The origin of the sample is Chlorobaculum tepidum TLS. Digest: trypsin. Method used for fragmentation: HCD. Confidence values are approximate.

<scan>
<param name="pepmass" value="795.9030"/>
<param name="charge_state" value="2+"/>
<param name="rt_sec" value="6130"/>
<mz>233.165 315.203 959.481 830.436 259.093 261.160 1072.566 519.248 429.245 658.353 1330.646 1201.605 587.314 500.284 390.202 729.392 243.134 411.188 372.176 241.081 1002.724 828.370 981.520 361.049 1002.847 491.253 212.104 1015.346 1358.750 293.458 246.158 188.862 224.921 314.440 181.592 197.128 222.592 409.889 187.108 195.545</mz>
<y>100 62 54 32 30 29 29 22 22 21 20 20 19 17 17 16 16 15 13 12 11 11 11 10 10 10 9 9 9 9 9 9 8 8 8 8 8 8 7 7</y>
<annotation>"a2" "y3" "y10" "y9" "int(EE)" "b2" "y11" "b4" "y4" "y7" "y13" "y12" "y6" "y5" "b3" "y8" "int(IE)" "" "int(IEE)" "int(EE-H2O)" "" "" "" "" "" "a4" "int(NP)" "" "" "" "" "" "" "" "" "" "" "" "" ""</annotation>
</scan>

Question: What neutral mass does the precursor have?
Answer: 1589.791 Da, the result of (m/z minus 1.00728) times 2.

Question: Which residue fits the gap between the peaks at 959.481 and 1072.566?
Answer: The match is leucine or isoleucine (L/I): gap 113.085, residue mass 113.084.

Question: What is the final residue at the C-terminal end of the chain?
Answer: K = lysine.

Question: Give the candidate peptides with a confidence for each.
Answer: FIEEIETAASANPAK
How sure: 99%